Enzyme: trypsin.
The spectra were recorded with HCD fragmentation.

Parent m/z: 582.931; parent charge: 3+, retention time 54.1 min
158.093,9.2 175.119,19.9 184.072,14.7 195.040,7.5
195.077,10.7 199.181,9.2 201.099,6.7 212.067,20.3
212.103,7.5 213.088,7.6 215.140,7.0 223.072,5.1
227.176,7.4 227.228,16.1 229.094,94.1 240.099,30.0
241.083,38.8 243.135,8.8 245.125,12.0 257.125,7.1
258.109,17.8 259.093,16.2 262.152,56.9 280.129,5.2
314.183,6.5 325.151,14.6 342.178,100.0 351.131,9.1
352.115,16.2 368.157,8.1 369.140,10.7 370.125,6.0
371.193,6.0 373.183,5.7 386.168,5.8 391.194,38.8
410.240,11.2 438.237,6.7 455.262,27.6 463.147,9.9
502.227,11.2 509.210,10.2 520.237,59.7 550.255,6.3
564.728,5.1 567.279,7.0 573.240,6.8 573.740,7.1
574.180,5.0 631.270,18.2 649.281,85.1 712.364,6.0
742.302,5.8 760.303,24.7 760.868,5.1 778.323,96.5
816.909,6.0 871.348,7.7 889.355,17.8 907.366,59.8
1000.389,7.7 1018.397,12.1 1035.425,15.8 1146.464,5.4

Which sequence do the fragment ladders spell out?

A precursor at m/z 582.931 with charge 3+ means a neutral mass of 1745.771 Da.

Reading from the C-terminal end, the y series starts at water plus a proton (19.018):
y1 175.119: +156.101 = R
y2 262.152: +87.033 = S
y3 391.194: +129.042 = E
y4 520.237: +129.043 = E
y5 649.281: +129.044 = E
y6 778.323: +129.042 = E
y7 907.366: +129.043 = E
y8 1035.425: +128.059 = Q
Step from the final y ion to the whole peptide (MH+): 711.35 = residues left unassigned

b series, read from the N-terminus, beginning at a proton (1.007):
b2 229.094: +228.087 = a gap consistent with M + P, or N + N
b3 342.178: +113.084 = L/I
b4 455.262: +113.084 = L/I
b6 712.364: +257.102 = a gap consistent with A + W, or E + Q

Putting the steps together: <228.087>LL<257.102>QEEEEESR. This is not a full sequence. Leu and Ile weigh the same, so both are written L.

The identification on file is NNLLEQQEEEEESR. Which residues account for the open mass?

NN weighs 228.086, for the gap of 228.087.
EQ weighs 257.101, for the gap of 257.102.
Total: 1745.770 Da calculated, 1745.771 Da from the precursor.

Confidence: 99%
Labelled peaks: 158.093 y1-NH3, 175.119 y1, 199.181 internal LL-CO, 201.099 a2, 212.067 b2-NH3, 215.140 internal LE-CO, 227.176 internal LL, 229.094 b2, 240.099 internal EQ-H2O, 241.083 internal EE-H2O, 243.135 internal LE, 245.125 y2-NH3, 257.125 internal QQ, 258.109 internal EQ, 259.093 internal EE, 262.152 y2, 314.183 a3, 325.151 b3-NH3, 342.178 b3, 368.157 internal EQQ-H2O, 371.193 internal LEQ, 373.183 y3-H2O, 386.168 internal EQQ, 391.194 y3, 438.237 b4-NH3, 455.262 b4, 502.227 y4-H2O, 509.210 y8-H2O++, 520.237 y4, 567.279 b5-NH3, 573.240 y9-H2O++, 573.740 y9-H2O++ 13C, 631.270 y5-H2O, 649.281 y5, 712.364 b6, 778.323 y6, 889.355 y7-H2O, 907.366 y7, 1018.397 y8-NH3, 1035.425 y8, 1146.464 y9-NH3